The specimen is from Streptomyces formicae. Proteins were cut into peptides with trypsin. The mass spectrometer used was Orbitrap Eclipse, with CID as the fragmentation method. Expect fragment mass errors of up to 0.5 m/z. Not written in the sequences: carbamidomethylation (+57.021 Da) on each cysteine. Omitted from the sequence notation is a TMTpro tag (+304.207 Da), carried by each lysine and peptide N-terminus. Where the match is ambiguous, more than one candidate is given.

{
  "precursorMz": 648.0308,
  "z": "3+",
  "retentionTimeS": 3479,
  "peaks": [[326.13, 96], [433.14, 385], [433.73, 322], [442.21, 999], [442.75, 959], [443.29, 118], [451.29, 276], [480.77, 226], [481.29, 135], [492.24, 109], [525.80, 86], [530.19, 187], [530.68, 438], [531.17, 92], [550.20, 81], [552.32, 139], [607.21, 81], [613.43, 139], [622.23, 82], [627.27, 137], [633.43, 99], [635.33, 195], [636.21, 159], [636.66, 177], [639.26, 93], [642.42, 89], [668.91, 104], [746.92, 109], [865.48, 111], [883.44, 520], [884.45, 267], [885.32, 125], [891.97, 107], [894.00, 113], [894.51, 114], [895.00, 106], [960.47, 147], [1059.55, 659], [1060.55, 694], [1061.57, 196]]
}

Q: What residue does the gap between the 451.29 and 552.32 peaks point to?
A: Spacing 101.03 -> threonine (T), residue mass 101.05.

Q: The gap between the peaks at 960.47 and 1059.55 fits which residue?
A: Gap 99.08: valine (V), residue mass 99.07.

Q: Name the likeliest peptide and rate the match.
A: QTTPIDVPSM[Oxidation]TK
Assignment confidence: 99%

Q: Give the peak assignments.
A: 451.29 [y1 +K], 552.32 [y2 +T], 883.44 [y5 +PSM[Oxidation]], 442.21 [y5^2], 492.24 [y6^2 +V], 433.14 [b1 +Q], 635.33 [b3 +TT], 960.47 [b6 +PID], 480.77 [b6^2], 1059.55 [b7 +V], 530.68 [b7^2], 622.23 [b9^2 +PS], 865.48 [y5-H2O], 613.43 [b9-H2O^2], 884.45 [y5 M+1]

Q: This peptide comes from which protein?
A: Tellurium resistance protein (KY5_6287, A0A291QIN6), residues 217 to 228.

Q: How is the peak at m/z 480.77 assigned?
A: m/z 480.77 is identified as b6^2, representing the first 6 residues (QTTPID), charge 2+.